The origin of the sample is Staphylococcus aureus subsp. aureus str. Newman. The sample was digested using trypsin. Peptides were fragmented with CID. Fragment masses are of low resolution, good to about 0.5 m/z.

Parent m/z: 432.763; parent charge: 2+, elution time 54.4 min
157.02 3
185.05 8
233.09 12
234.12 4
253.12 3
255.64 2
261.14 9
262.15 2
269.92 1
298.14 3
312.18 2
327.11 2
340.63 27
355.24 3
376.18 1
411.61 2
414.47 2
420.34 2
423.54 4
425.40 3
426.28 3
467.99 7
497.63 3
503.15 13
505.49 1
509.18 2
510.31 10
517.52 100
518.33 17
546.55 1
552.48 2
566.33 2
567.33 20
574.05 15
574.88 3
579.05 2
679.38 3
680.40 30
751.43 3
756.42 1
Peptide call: IAIGPVER(+10.01) (prob. 99%)
Modifications: a heavy SILAC label on R8
Calculated mass: 863.5104 Da
Matched intensity: 32%
Cleavages seen: 4 of 7
Protein match: Uncharacterized protein (NWMN_0711, A0A0H3KF44)
Residues: 234-241
Species: Staphylococcus aureus
Neutral mass: 863.511 Da
Matched peaks: [(510.31, "y4"), (255.64, "y4^2"), (567.33, "y5 +G"), (680.40, "y6 +I"), (340.63, "y6^2"), (751.43, "y7 +A"), (298.14, "b3 +IAI"), (355.24, "b4 +G"), (185.05, "y1 or b2")]